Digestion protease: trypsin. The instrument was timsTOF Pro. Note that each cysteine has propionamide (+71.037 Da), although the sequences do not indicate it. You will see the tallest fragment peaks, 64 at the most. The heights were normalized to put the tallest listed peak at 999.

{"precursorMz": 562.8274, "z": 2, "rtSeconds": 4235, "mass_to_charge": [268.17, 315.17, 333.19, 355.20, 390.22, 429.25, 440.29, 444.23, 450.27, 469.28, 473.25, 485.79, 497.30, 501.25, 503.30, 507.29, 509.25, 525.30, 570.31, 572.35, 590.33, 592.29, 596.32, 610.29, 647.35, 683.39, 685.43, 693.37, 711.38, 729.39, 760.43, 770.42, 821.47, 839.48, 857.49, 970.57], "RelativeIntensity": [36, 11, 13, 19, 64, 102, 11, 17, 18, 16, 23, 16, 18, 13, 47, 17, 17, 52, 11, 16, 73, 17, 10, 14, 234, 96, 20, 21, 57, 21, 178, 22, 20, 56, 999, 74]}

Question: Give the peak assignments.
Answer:
857.49,y(8)
647.35,y(6)
760.43,y(7)
429.25,y(8)^2
970.57,y(9)
590.33,y(5)
390.22,y(3)
839.48,y(8)-18
525.30,internal-PLGSLG
503.30,y(4)
268.17,b(3)
355.20,internal-PLGS
444.23,internal-SLGW
485.79,y(9)^2
333.19,y(2)
315.17,internal-GSLG

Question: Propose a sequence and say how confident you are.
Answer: GPIPLGSLGWK 99%

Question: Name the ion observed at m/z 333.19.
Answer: The ion observed at m/z 333.19 is y(2). It represents the last 2 residues (WK), charge 1+.

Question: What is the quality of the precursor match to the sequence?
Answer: Computed m/z 562.8268, giving +1.1 ppm error.